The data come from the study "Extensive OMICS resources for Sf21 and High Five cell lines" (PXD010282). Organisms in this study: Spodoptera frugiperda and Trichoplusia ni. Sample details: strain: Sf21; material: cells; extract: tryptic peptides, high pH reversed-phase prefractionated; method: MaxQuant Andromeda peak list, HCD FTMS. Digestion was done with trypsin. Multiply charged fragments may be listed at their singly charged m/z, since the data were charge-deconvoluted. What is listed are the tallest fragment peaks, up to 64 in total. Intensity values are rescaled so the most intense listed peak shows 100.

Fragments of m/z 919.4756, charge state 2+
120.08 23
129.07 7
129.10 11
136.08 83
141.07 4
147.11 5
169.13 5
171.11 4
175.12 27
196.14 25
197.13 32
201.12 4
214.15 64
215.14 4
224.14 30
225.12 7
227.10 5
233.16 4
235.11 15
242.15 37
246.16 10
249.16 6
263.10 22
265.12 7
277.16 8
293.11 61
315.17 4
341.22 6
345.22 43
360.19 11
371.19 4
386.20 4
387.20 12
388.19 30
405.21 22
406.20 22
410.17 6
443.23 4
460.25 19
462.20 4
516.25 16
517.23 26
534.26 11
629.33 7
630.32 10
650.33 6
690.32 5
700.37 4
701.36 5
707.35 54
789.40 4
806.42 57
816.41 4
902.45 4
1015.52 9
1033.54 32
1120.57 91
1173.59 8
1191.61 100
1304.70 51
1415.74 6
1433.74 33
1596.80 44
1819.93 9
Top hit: QLYELASNIVGW[Trp->Kynurenin]DVAR
Assignment confidence: 90%
Chemical formula: C82H128N22O26
Monoisotopic mass: 1836.9370 Da
Error: -0.2 ppm
Matched intensity: 83%
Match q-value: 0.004
Annotated peaks: 1191.61 (y11) | 1120.57 (y10) | 136.08 (immonium Y) | 214.15 (a2) | 293.11 (int(YE)) | 806.42 (y7) | 707.35 (y6) | 1304.70 (y12) | 1596.80 (y14) | 345.22 (y3) | 242.15 (b2) | 1433.74 (y13) | 1033.54 (y9) | 224.14 (b2-H2O) | 388.19 (b3-NH3) | 175.12 (y1) | 517.23 (b4-NH3) | 406.20 (int(LYE)) | 405.21 (b3) | 460.25 (y4) | 516.25 (b4-H2O) | 387.20 (b3-H2O) | 534.26 (b4) | 630.32 (b5-NH3) | 246.16 (y2) | 1015.52 (b9-NH3) | 1173.59 (y11-H2O) | 277.16 (int(LY)) | 225.12 (b2-NH3) | 265.12 (int(YE-CO)) | 629.33 (b5-H2O) | 249.16 (int(LY-CO)) | 650.33 (y5) | 701.36 (b6-NH3) | 690.32 (y6-NH3) | 386.20 (int(LASN)) | 700.37 (b6-H2O) | 171.11 (int(VA)) | 315.17 (int(SNI)) | 443.23 (y4-NH3) | 462.20 (int(VGW[Trp->Kynurenin]D))